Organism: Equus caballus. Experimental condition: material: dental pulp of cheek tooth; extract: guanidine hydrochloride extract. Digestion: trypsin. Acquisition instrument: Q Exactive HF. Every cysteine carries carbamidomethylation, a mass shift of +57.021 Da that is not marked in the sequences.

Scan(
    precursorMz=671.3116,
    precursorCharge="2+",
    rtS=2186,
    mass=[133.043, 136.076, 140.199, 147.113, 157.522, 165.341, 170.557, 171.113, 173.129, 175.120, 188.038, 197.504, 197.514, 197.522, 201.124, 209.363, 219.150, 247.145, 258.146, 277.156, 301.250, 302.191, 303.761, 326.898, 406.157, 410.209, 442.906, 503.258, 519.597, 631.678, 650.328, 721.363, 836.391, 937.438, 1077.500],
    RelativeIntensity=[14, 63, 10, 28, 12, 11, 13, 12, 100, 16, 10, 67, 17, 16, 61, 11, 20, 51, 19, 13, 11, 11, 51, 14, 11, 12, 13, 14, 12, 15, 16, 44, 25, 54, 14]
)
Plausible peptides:
1) SLGM(ox)TDAFEQAR	0.99
Chemical formula: C55H88N16O21S
Backbone bonds with an ion: 8 of 11
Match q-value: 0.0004
Protein: Serpin B6 (SERPINB6, A0A9L0SEM8)
Protein positions: 397-408
Measured neutral mass: 1340.609 Da
Residues whose order the peaks leave open: S1-L2, E9-A11
Assigned peaks: a2 (173.129) | y1 (175.120) | b2 (201.124) | b3 (258.146) | y4 (503.258) | y5 (650.328) | y6 (721.363) | y7 (836.391) | y8 (937.438) | y10-CH4SO (1077.500)